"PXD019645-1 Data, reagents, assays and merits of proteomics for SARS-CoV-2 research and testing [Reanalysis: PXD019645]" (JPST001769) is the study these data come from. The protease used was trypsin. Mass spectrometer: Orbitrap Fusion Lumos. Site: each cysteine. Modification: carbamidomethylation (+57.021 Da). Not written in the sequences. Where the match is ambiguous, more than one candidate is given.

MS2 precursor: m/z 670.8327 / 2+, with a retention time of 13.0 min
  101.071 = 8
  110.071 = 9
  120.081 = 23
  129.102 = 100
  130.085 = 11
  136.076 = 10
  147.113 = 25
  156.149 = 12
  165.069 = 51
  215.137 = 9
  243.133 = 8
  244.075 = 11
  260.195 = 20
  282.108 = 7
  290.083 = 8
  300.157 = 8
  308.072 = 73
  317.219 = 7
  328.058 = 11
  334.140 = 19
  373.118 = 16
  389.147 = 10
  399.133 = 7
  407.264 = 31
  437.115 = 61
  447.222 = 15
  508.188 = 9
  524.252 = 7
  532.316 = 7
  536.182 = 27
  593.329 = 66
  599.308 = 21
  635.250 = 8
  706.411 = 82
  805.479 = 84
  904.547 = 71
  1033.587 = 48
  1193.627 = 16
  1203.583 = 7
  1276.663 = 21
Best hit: M(+15.99)CEVVLGEFLK, 99%
Modified residues: oxidation on M1; Chemical formula: C59H97N13O18S2; Error: -0.6 ppm; Bonds covered: 9 of 10; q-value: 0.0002; Observed mass: 1339.651 Da
Fragment ions: 129.102 [y1-H2O+], 805.479 [y7+], 706.411 [y6+], 308.072 [b2+], 904.547 [y8+], 593.329 [y5+], 437.115 [b3+], 1033.587 [y9+], 407.264 [y3+], 536.182 [b4+], 147.113 [y1+], 120.081 [immonium F], 260.195 [y2+], 334.140 [internal-GEF], 373.118 [b3-CH4SO+], 1193.627 [y10+], 447.222 [internal-LGEF], 244.075 [b2-CH4SO+], 130.085 [y1-NH3+], 389.147 [internal-CEV], 508.188 [a4+], 635.250 [b5+], 300.157 [internal-LGE]